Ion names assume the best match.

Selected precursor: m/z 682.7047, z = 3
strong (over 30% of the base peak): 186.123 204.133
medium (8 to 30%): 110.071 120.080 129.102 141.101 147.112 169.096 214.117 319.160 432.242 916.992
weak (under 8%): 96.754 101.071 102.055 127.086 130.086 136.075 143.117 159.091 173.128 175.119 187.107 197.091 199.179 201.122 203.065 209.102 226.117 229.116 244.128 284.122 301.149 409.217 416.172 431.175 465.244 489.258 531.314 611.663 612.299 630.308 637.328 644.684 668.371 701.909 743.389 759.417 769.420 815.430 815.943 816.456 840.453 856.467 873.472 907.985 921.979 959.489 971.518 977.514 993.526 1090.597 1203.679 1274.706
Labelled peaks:
| m/z | ion |
|---|---|
| 147.112 | y1 |
| 204.133 | y2 |
| 319.160 | y3 |
| 432.242 | y4 |
| 531.314 | y5 |
| 668.371 | y6 |
| 769.420 | y7 |
| 840.453 | y8 |
| 977.514 | y9 |
| 489.258 | y9^2 |
| 1090.597 | y10 |
| 1203.679 | y11 |
| 1274.706 | y12 |
| 701.909 | y13^2 |
| 759.417 | y14^2 |
| 873.472 | y16^2 |
| 916.992 | y17^2 |
| 611.663 | y17^3 |
| 644.684 | y18^3 |
| 214.117 | b2 |
| 301.149 | b3 |
| 416.172 | b4 |
| 921.979 | b17^2 |
| 129.102 | y1-18 |
| 130.086 | y1-17 |
| 187.107 | y2-17 |
| 959.489 | y9-18 |
| 907.985 | y17-18^2 |
| 197.091 | b2-17 |
| 284.122 | b3-17 |
| 186.123 | a2 |
| 201.122 | int DI-28 |
| 203.065 | int SD |
| 209.102 | int HA |
| 229.116 | int DI |
| 244.128 | int DK |
| 409.217 | int ATHV |
| 431.175 | int SDID |
| 465.244 | int HVID |
| 110.071 | immonium H |
First choice: NVSDIDKALLHATHVIDGK, 0.99
Modifications: none
Theoretical neutral mass: 2045.0906 Da
Error: +0.8 ppm
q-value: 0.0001
Precursor neutral mass: 2045.092 Da
Residues whose order the peaks leave open: none

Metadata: Sample: Trichoplax sp. H2. Sample details: material: whole animals. The digesting enzyme was trypsin. How were the spectra acquired? On Q Exactive, using HCD.